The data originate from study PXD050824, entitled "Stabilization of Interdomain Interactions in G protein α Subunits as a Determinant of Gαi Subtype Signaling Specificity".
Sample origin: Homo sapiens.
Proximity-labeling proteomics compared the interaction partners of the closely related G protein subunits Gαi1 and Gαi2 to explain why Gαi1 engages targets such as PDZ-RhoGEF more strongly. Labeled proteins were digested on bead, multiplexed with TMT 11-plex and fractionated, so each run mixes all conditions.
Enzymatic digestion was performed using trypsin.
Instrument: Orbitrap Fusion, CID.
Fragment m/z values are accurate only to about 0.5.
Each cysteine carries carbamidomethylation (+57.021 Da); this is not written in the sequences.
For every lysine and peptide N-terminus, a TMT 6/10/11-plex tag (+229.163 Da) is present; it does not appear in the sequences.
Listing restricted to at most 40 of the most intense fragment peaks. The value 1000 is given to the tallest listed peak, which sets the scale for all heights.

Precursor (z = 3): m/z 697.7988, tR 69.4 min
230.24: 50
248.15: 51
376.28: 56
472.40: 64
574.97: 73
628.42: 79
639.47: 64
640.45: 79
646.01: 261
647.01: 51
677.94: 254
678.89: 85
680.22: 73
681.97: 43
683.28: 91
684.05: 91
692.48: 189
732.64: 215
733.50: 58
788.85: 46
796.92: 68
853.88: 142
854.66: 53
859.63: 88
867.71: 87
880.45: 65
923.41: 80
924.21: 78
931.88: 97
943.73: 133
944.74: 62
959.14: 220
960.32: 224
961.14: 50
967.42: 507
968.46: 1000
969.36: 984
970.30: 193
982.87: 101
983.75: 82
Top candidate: RLEYKPIKK [90%]
Mods: only the fixed ones
Molecular formula: C87[13C]16H175N19[15N]4O21
Theoretical neutral mass: 2090.3751 Da
Mass error: -0.3 ppm
Backbone bonds with an ion: 6 of 8
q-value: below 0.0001
Protein match: Pyruvate carboxylase, mitochondrial (PC, P11498)
Protein's organism: Homo sapiens
Order not fixed by the main ion series: Y4-K5, P6-I7
Fragment annotation:
  376.28 y1
  943.73 y4
  472.40 y4(2+)
  732.64 y6(2+)
  796.92 y7(2+)
  853.88 y8(2+)
  628.42 b3
  574.97 b5(2+)
  680.22 b7(2+)
  944.74 y4 iso1